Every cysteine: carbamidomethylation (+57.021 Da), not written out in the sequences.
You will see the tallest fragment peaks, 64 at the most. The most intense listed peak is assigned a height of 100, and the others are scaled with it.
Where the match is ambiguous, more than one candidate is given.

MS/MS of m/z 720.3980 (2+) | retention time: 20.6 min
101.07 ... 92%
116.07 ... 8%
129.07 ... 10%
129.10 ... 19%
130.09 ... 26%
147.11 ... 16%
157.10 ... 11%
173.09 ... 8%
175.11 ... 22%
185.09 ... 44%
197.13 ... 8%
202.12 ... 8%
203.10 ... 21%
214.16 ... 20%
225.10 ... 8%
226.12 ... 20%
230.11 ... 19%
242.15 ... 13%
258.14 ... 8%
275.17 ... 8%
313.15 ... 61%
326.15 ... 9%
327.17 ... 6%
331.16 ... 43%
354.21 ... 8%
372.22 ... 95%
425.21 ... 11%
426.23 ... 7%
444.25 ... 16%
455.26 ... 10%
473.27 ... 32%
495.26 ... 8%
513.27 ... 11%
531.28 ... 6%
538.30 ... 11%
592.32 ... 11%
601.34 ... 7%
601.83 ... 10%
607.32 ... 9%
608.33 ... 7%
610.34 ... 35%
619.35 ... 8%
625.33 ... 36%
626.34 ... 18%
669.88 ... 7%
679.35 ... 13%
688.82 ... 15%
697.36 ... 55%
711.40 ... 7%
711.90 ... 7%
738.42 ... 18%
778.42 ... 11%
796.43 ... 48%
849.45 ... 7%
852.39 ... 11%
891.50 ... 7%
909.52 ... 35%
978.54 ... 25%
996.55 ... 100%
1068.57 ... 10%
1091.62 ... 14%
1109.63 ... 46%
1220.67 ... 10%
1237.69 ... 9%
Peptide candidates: {"TTQLSLVSHTPQK": "99%"}
PTMs: none
Elemental formula: C62H106N18O21
Mass error: +2.4 ppm
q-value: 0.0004
Order taken from the database: S8-H9
What each peak is: y1 +K 147.11, y2 +Q 275.17, y3 +P 372.22, y4 +T 473.27, y6 +SH 697.36, y7 +V 796.43, y8 +L 909.52, y8²⁺ 455.26, y9 +S 996.55, y10 +L 1109.63, y11 +Q 1237.69, y11²⁺ 619.35, y12²⁺ +T 669.88, b2 +TT 203.10, b3 +Q 331.16, b4 +L 444.25, b5 +S 531.28, b10 1068.57, y1-H2O 129.10, y1-NH3 130.09, y2-NH3 258.14, y3-H2O 354.21, y5-H2O 592.32, y6-H2O 679.35, y7-H2O 778.42, y8-H2O 891.50, y9-H2O 978.54, y10-H2O 1091.62, y11-NH3 1220.67, b2-H2O 185.09, b3-H2O 313.15, b4-H2O 426.23, b5-H2O 513.27, a2 175.11, precursor-H2O²⁺ 711.40, internal-TQ-CO 202.12, internal-QL-CO 214.16, internal-SH 225.10, internal-PQ 226.12, internal-TQ 230.11, internal-QL 242.15, internal-SHT 326.15, internal-TPQ 327.17, internal-VSHT 425.21, immonium Q 101.07, precursor-H2O²⁺ M+1 711.90

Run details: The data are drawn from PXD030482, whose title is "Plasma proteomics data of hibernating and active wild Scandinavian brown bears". The sample derives from Ursus arctos arctos. enzyme=trypsin. Measured on Q Exactive HF (HCD).